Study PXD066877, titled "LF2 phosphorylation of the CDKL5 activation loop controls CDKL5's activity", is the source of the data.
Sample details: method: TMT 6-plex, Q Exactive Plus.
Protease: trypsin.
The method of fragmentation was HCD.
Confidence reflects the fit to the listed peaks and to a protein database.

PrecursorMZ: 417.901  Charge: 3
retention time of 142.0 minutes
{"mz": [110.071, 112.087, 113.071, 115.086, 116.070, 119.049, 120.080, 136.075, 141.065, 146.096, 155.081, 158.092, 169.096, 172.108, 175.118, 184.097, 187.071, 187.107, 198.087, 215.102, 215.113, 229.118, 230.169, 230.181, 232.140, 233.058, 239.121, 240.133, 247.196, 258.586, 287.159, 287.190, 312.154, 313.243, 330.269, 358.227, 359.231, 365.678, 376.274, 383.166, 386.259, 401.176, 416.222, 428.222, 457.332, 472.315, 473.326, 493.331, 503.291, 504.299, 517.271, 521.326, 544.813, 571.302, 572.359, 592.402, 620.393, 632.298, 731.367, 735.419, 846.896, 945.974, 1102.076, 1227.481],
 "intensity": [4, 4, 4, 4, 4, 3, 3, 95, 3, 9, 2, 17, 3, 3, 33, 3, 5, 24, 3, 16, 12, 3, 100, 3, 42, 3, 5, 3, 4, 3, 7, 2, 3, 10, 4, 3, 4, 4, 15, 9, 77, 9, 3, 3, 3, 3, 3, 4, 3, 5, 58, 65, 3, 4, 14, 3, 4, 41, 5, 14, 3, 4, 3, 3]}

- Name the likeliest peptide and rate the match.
  1. YK[TMT6plex]VDVGEGR | 99%

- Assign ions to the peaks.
  R-NH3 immonium (112.087), Y immonium (136.075), y1-NH3 (158.092), y1 (175.118), int GE (187.071), int VD-CO (187.107), int VD (215.102), y2-NH3 (215.113), whole tag (230.169), y2 (232.140), y4-NH3 (401.176), int K[TMT6plex]V (457.332), a2 (493.331), b2-NH3 (504.299), y5 (517.271), b2 (521.326), y8 2+ (544.813), int K[TMT6plex]VD (572.359), a3 (592.402), b3 (620.393), y6 (632.298), y7 (731.367), b4 (735.419)

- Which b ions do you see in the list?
  b2, b3 and b4.

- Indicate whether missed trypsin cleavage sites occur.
  The count is 1, after K2.

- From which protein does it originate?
  Kinesin-like protein KLP1 (KLP1, P46870), residues 559 to 567 (not unique: other genes encoding it, 1).

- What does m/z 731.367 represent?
  The ion observed at m/z 731.367 is y7. It represents the last 7 residues (VDVGEGR), charge 1+.